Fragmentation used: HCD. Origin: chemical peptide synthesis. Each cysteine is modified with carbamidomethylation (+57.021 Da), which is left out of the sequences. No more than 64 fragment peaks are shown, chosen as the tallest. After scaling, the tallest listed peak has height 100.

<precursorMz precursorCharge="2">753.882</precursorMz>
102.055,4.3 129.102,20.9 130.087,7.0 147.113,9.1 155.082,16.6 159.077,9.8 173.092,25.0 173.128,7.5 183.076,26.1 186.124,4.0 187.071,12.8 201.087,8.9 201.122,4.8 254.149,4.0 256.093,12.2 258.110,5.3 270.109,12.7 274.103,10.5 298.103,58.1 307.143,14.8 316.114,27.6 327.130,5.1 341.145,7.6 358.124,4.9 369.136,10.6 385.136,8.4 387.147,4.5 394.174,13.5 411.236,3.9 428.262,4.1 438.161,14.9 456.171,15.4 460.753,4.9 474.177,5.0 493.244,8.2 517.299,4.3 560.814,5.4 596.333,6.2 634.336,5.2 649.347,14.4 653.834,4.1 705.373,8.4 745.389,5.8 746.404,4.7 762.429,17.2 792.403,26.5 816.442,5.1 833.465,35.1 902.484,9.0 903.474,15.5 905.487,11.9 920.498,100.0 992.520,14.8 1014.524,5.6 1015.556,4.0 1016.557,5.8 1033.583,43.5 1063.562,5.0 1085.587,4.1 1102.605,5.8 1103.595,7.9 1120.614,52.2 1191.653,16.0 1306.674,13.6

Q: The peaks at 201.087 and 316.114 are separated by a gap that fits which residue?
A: A gap of 115.027 fits aspartate (D), residue mass 115.027.

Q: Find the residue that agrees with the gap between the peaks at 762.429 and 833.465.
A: The separation is 71.036, consistent with alanine (A) at residue mass 71.037.

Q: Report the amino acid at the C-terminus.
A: Lysine, i.e. K.

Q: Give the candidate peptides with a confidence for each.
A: EADASLSALRVSCK (0.99)

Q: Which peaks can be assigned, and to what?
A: 147.113 -> y_1, 307.143 -> y_2, 394.174 -> y_3, 493.244 -> y_4, 649.347 -> y_5, 762.429 -> y_6, 833.465 -> y_7, 920.498 -> y_8, 460.753 -> y_8^2+, 1033.583 -> y_9, 517.299 -> y_9^2+, 1120.614 -> y_10, 560.814 -> y_10^2+, 1191.653 -> y_11, 596.333 -> y_11^2+, 1306.674 -> y_12, 201.087 -> b_2, 316.114 -> b_3, 387.147 -> b_4, 1014.524 -> b_10, 129.102 -> y_1-H2O, 130.087 -> y_1-NH3, 816.442 -> y_7-NH3, 902.484 -> y_8-H2O, 903.474 -> y_8-NH3, 1016.557 -> y_9-NH3, 1102.605 -> y_10-H2O, 1103.595 -> y_10-NH3, 183.076 -> b_2-H2O, 298.103 -> b_3-H2O, 456.171 -> b_5-H2O, 102.055 -> a_1, 173.092 -> a_2, 159.077 -> AS internal, 173.128 -> SL-CO internal, 187.071 -> AD internal, 201.122 -> SL internal, 256.093 -> DAS-H2O internal, 258.110 -> ADA internal, 274.103 -> DAS internal, 428.262 -> SALR internal